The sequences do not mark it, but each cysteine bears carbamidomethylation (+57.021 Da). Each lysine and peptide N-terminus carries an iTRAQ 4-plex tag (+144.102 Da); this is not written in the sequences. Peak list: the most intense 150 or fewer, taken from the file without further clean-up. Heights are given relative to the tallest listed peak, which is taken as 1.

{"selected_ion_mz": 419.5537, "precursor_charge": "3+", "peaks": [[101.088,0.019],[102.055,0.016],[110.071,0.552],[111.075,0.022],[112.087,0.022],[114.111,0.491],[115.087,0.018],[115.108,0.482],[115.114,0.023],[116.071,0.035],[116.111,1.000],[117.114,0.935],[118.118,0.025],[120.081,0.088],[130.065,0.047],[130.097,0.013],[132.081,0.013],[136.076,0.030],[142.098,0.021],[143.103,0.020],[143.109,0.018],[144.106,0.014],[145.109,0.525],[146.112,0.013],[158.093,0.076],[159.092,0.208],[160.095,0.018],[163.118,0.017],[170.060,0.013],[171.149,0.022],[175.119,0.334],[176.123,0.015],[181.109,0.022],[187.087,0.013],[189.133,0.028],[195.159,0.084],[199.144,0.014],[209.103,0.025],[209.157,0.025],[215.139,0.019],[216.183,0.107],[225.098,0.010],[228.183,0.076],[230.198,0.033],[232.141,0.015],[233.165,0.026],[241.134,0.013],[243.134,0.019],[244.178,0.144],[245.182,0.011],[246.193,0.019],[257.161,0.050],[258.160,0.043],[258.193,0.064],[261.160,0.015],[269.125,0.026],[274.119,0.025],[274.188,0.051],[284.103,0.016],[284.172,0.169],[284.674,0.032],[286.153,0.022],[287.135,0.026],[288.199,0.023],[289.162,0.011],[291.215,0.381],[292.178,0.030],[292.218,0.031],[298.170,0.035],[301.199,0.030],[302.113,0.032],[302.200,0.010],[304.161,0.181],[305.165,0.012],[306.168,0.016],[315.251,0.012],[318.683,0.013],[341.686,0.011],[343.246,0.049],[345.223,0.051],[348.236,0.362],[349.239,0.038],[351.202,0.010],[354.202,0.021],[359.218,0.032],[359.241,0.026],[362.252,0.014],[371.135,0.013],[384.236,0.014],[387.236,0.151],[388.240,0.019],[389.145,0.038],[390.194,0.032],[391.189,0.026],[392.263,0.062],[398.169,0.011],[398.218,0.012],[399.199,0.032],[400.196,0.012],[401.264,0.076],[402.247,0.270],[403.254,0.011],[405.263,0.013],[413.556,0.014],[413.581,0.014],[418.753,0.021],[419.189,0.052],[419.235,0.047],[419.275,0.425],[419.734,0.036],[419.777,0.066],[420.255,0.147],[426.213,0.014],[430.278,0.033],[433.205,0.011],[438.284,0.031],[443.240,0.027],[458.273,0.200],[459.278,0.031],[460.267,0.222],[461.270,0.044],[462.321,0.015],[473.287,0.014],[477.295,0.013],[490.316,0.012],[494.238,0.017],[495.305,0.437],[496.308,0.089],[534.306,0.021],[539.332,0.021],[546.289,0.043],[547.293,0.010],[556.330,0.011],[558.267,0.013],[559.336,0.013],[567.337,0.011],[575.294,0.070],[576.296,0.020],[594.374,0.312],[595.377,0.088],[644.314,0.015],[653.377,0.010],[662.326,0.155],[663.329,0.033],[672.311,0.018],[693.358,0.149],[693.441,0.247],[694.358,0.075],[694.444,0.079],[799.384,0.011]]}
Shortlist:
1. LEAHSDWVR (prob. 0.99)
Theoretical neutral mass: 1255.6431 Da
Error: -3.1 ppm
Bonds covered: 8 of 8
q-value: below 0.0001
Neutral mass: 1255.639 Da
Order taken from the database: none
Assigned peaks:
116.111 → tag reporter
117.114 → tag reporter
110.071 → Imm-H
145.109 → intact tag
114.111 → tag reporter
115.108 → tag reporter
175.119 → y1
460.267 → y3
159.092 → Imm-W
458.273 → b3
662.326 → y5
387.236 → b2
158.093 → y1-NH3
575.294 → y4
258.193 → b1
274.188 → y2
257.161 → y2-NH3
461.270 → y3 isotope
389.145 → int. SDW
298.170 → b4++
663.329 → y5 isotope
230.198 → a1
430.278 → a3
390.194 → b6-H2O++
399.199 → b6++
459.278 → b3 isotope
443.240 → y3-NH3
391.189 → y6-H2O++
359.241 → a2
118.118 → tag reporter isotope
115.114 → tag reporter
112.087 → Imm-R-NH3
111.075 → Imm-H isotope
576.296 → y4 isotope
388.240 → b2 isotope
160.095 → Imm-W isotope
102.055 → Imm-E
644.314 → y5-H2O
176.123 → y1 isotope
413.556 → prec-H2O+++
558.267 → y4-NH3
146.112 → intact tag isotope
371.135 → int. SDW-H2O
400.196 → y6++
341.686 → b5++
289.162 → b4-H2O++
799.384 → y6

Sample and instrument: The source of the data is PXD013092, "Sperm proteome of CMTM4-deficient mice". Sample from Mus musculus. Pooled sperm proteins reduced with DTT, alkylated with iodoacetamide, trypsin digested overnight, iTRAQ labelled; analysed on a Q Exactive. Conditions of this sample: material: sperm; itraq mix: Cmtm4 knockout and wild type. Digest: trypsin. Acquisition instrument: Q Exactive.